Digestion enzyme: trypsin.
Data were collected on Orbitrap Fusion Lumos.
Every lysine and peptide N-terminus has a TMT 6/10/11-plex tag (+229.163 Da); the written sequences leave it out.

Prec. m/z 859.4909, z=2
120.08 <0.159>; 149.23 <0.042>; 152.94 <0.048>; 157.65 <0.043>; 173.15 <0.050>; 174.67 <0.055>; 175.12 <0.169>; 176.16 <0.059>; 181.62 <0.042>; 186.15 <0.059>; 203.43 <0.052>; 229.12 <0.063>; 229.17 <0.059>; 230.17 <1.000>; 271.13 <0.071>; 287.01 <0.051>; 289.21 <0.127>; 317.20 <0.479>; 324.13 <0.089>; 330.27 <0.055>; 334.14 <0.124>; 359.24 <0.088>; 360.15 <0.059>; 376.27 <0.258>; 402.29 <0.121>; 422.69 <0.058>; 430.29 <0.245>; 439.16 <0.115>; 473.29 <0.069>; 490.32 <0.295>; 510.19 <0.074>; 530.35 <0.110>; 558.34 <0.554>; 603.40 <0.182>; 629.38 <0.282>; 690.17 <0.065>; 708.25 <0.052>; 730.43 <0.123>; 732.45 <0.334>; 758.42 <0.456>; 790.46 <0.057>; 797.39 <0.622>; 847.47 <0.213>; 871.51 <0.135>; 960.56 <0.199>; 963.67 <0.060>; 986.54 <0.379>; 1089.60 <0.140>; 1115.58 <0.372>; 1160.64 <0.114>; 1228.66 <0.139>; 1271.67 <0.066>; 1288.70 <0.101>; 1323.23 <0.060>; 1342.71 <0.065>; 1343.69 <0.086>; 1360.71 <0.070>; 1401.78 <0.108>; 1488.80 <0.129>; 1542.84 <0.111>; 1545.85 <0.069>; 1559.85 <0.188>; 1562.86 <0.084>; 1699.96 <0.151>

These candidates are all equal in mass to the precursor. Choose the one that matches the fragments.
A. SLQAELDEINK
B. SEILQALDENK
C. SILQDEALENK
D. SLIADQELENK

Option: A; peptide: SLQAELDEINK.

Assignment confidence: 99%
Marked peaks:
376.27 → y1
490.32 → y2
603.40 → y3
732.45 → y4
847.47 → y5
960.56 → y6
1089.60 → y7
1160.64 → y8
1288.70 → y9
1401.78 → y10
317.20 → b1
430.29 → b2
558.34 → b3
629.38 → b4
758.42 → b5
871.51 → b6
986.54 → b7
1115.58 → b8
1228.66 → b9
1342.71 → b10
473.29 → y2-NH3
1271.67 → y9-NH3
289.21 → a1
402.29 → a2
530.35 → a3
730.43 → a5
229.12 → LD internal
230.17 → tag ion